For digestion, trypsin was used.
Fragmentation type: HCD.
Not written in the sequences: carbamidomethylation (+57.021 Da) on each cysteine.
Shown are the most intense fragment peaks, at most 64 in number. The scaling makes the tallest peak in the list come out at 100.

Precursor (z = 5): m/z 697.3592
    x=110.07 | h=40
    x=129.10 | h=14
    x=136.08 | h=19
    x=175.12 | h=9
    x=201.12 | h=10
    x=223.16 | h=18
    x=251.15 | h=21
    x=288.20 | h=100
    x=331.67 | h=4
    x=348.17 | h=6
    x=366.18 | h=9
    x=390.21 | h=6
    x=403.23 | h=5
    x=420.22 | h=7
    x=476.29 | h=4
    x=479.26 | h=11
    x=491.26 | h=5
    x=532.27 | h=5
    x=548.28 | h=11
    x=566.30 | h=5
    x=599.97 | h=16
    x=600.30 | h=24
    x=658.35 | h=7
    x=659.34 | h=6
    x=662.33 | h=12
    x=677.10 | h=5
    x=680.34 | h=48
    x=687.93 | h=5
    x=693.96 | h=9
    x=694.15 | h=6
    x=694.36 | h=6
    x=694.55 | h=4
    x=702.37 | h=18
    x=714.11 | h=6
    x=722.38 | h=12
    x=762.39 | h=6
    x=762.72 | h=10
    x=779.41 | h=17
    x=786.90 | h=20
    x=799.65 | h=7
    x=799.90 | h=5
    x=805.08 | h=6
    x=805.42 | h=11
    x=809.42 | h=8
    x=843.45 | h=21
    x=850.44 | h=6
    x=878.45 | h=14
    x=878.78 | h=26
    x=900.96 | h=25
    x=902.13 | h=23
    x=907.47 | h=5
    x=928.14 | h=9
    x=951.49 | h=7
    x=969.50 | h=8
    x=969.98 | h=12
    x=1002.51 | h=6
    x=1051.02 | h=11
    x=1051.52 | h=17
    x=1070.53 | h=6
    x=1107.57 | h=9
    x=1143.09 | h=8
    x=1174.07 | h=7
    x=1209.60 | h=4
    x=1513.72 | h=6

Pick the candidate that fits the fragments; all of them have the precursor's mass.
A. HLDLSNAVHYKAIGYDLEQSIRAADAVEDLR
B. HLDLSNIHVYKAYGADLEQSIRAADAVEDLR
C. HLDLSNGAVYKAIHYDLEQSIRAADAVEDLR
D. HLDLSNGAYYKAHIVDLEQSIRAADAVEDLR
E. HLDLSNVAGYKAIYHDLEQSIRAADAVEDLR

E: HLDLSNVAGYKAIYHDLEQSIRAADAVEDLR. Matches among the b and y ions: 19 for A, 17 for B, 24 for C, 17 for D and 29 for E.

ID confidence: 99%
Assigned peaks: {"immonium H": 110.07, "immonium Y": 136.08, "y1": 175.12, "int(LS)": 201.12, "a2": 223.16, "b2": 251.15, "y2": 288.20, "b6-H2O++": 331.67, "b3-H2O": 348.17, "b3": 366.18, "b7++": 390.21, "y3": 403.23, "int(AGYK)": 420.22, "int(YKAI)": 476.29, "b4": 479.26, "y4": 532.27, "b5-H2O": 548.28, "b5": 566.30, "b16+++": 599.97, "b16+++ iso1": 600.30, "y12++": 658.35, "b6-H2O": 662.33, "b6": 680.34, "y6": 702.37, "y13++": 722.38, "y20+++": 762.39, "y20+++ iso1": 762.72, "b7": 779.41, "y14++": 786.90, "y21+++": 805.08, "y21+++ iso1": 805.42, "y15++": 843.45, "b8": 850.44, "y23+++": 878.45, "y23+++ iso1": 878.78, "y16++": 900.96, "y24+++": 902.13, "b9": 907.47, "b26+++": 951.49, "y18++": 1051.02, "y18++ iso1": 1051.52, "b10": 1070.53, "y19++": 1107.57, "y20++": 1143.09}